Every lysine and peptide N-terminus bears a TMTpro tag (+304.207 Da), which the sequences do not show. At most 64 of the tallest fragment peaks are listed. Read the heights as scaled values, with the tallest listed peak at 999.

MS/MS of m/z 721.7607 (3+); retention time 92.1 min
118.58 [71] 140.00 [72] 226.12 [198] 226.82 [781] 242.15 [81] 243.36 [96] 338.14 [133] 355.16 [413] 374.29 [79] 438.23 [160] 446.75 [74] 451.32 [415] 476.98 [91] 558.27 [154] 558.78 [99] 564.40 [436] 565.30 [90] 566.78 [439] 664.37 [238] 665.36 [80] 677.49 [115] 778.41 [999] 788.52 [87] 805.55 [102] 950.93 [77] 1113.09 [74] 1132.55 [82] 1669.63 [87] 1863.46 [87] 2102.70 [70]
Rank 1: MEVNPQELIQILK (prob. 99%)
Modified residues: only the fixed ones; Chemical formula: C85[13C]14H169N19[15N]4O27S; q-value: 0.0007
Fragment matches: [(226.12, "internal PQ"), (242.15, "internal IQ"), (355.16, "internal PQE"), (451.32, "y1"), (564.40, "y2"), (565.30, "b2"), (664.37, "b3"), (677.49, "y3"), (778.41, "b4"), (788.52, "y4-NH3"), (805.55, "y4"), (1132.55, "b7")]

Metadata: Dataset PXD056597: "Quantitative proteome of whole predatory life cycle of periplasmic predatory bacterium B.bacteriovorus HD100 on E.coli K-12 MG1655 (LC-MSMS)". Organism: Bdellovibrio bacteriovorus HD100. Conditions of this sample: strain: HD100 and K-12 MG1655; material: cell pellet; genotype: wild type; medium: Ca/HEPES buffer. The proteins had been digested by trypsin. Measurements were performed with Orbitrap Fusion Lumos as the instrument.